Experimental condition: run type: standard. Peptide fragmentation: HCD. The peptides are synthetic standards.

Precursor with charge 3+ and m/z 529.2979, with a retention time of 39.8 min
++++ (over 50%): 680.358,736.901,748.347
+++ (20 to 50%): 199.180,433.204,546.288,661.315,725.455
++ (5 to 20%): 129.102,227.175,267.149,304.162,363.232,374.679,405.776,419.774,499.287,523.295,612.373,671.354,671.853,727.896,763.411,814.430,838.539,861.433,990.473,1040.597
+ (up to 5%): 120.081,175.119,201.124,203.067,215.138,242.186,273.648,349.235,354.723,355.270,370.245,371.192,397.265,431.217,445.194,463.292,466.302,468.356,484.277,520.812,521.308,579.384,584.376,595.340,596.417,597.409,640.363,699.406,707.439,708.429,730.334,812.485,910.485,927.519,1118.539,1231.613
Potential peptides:
1. IIKLQELSDLEER (prob. 0.99)
Mods: none
Error: -0.3 ppm
Intensity explained: 86%
Cleavages seen: 12 of 12
Observed mass: 1584.872 Da
Order taken from the database: none
Peak assignments: {"175.119": "y1+ +R", "304.162": "y2+ +E", "433.204": "y3+ +E", "546.288": "y4+ +L", "273.648": "y4++", "661.315": "y5+ +D", "748.347": "y6+ +S", "374.679": "y6++", "861.433": "y7+ +L", "431.217": "y7++", "990.473": "y8+ +E", "1118.539": "y9+ +Q", "1231.613": "y10+ +L", "680.358": "y11++ +K", "736.901": "y12++ +I", "227.175": "b2+ +II", "355.270": "b3+ +K", "468.356": "b4+ +L", "596.417": "b5+ +Q", "725.455": "b6+ +E", "363.232": "b6++", "838.539": "b7+ +L", "419.774": "b7++", "463.292": "b8++ +S", "1040.597": "b9+ +D", "730.334": "y6-H2O+", "671.354": "y11-H2O++", "727.896": "y12-H2O++", "579.384": "b5-NH3+", "707.439": "b6-H2O+", "708.429": "b6-NH3+", "199.180": "a2+", "523.295": "prec-H2O+++", "201.124": "internal LS", "203.067": "internal SD", "242.186": "internal IK", "370.245": "internal KLQ", "371.192": "internal LQE", "445.194": "internal ELSD", "484.277": "internal LQEL", "499.287": "internal KLQE", "671.853": "y11-H2O++ isotope"}